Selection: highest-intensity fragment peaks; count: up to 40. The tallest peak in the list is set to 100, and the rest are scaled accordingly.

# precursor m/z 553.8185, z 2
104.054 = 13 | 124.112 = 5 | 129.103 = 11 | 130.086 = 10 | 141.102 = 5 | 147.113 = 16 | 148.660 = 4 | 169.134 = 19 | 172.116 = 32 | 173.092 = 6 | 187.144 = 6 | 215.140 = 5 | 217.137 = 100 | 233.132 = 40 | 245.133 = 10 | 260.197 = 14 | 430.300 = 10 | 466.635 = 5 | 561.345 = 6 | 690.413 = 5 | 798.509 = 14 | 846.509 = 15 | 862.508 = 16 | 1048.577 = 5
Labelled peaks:
- 147.113: y1 +K
- 260.197: y2 +L
- 430.300: y4 +GI
- 862.508: y8
- 245.133: b2 +MI
- 129.103: y1-H2O
- 130.086: y1-NH3
- 798.509: y8-CH4SO
- 217.137: a2
- 173.092: internal TA
- 187.144: internal IT-CO
- 215.140: internal IT
- 104.054: immonium M
Sequence: MITAIM(ox)GILK, strong, 90% / M(ox)ITAIMGILK, very weak, 10%
Modifications: oxidation on M6 | Calculated mass: 1105.6239 Da | Matched intensity: 62% | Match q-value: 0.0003 | Protein: Surfactin synthase subunit 1 (srfAA, P27206) | Taxon: Bacillus subtilis | Measured neutral mass: 1105.622 Da | Order not shown by the fragments: M1-I2, T3-M6, G7-I8

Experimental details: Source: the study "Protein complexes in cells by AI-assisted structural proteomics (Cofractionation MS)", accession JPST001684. Origin (species): Bacillus subtilis subsp. subtilis str. 168. The sample: strain: 168. The protease used was trypsin. Acquisition was done on Q Exactive.